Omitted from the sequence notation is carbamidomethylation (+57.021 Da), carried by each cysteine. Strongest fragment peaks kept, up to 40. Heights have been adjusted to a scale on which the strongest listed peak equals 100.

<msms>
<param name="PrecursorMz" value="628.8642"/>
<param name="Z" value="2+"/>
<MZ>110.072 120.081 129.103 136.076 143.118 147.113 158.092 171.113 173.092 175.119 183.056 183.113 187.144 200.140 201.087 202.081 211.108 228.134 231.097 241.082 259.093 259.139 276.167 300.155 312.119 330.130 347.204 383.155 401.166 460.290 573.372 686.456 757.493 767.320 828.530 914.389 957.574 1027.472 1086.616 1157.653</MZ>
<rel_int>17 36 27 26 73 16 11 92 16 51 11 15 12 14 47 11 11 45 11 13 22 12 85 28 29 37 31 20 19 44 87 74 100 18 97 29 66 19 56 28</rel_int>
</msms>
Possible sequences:
1) VAEEAAILLATR (high)
PTMs: none
Chemical formula: C55H97N15O18
Calculated mass: 1255.7136 Da
Bond coverage: 11 of 11
Residues whose order the peaks leave open: none
Peak identities:
y(1)	175.119
y(2)	276.167
y(3)	347.204
y(4)	460.290
y(5)	573.372
y(6)	686.456
y(7)	757.493
y(8)	828.530
y(9)	957.574
y(10)	1086.616
y(11)	1157.653
b(2)	171.113
b(3)	300.155
y(1)-NH3	158.092
y(2)-NH3	259.139
a(2)	143.118
internal AT	173.092
internal AE	201.087
internal EE-CO	231.097
internal EE-H2O	241.082
internal EE	259.093
internal AEE-H2O	312.119
internal AEE	330.130
internal AEEA	401.166

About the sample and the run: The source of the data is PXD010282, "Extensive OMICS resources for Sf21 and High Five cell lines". Organisms in this study: Spodoptera frugiperda and Trichoplusia ni. The proteins had been digested by trypsin. Charge deconvolution was applied to those fragments whose charge was readable.